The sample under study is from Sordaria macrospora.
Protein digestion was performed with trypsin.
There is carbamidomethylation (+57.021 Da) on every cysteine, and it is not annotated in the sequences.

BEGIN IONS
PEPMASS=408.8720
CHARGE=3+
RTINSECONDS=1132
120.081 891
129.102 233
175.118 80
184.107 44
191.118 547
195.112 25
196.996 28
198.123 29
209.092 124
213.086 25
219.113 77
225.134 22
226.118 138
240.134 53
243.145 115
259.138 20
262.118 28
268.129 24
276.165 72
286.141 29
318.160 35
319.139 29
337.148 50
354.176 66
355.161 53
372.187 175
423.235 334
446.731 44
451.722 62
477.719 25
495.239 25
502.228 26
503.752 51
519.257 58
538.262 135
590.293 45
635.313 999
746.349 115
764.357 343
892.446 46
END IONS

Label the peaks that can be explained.
y1 175.118
y2 276.165
y3 423.235
y4 538.262
y5 635.313
y5(2+) 318.160
y6 764.357
y7 892.446
y7(2+) 446.731
y8(2+) 503.752
b2 219.113
b5 590.293
y2-17 259.138
y6-18 746.349
y8-17(2+) 495.239
a2 191.118
internal-PD 213.086
internal-NK 243.145
internal-FN 262.118
internal-NKE-18 354.176
internal-NKE 372.187
internal-FNKE 519.257
imm F 120.081

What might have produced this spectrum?
#1 AFNKEPDFTR (prob. 99%)